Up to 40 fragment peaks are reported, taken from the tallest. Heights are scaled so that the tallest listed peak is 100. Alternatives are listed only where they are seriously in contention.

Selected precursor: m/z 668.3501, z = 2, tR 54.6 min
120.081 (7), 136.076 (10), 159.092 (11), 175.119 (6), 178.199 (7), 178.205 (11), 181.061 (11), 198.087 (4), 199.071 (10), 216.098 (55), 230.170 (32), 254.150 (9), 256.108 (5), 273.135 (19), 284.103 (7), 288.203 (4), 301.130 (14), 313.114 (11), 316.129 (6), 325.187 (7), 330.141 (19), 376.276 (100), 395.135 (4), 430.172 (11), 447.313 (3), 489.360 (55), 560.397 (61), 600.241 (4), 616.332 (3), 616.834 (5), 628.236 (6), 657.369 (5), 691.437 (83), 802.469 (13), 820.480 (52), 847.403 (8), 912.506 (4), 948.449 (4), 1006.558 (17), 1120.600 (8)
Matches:
#1 SQNWEMAIK[TMT6plex] (confidence 0.99)
Mods: a TMT 6/10/11-plex tag on K9
Monoisotopic mass: 1334.6856 Da
Mass error: +0.1 ppm
Explained intensity: 82%
Bonds covered: 7 of 8
Protein: Peptidyl-prolyl cis-trans isomerase D (Ppid, Q9CR16)
Protein positions: 236-244
Taxon: Mus musculus
Precursor neutral mass: 1334.686 Da
Fragment ions: immonium W at 159.092; b2-H2O at 198.087; b2-NH3 at 199.071; b2 at 216.098; intact tag at 230.170; int. NW-CO at 273.135; int. NW at 301.130; b3-NH3 at 313.114; int. WE at 316.129; b3 at 330.141; y1 at 376.276; int. NWE at 430.172; y2 at 489.360; y3 at 560.397; b5-NH3 at 628.236; y4 at 691.437; y5-H2O at 802.469; y5 at 820.480; y6 at 1006.558; y7 at 1120.600

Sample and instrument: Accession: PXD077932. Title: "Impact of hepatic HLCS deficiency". Sample species: Mus musculus. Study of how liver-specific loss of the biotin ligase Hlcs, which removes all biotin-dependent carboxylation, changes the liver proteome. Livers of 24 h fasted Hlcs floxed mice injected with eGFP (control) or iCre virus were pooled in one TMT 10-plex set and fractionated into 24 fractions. The sample: run type: fraction series; material: liver; genotype: Hlcs floxed; time: 24 h fasted; tmt mix: eGFP-injected control and iCre-injected Hlcs liver knockout; fraction: 16. enzyme=trypsin. Setup: Orbitrap Fusion Lumos, HCD.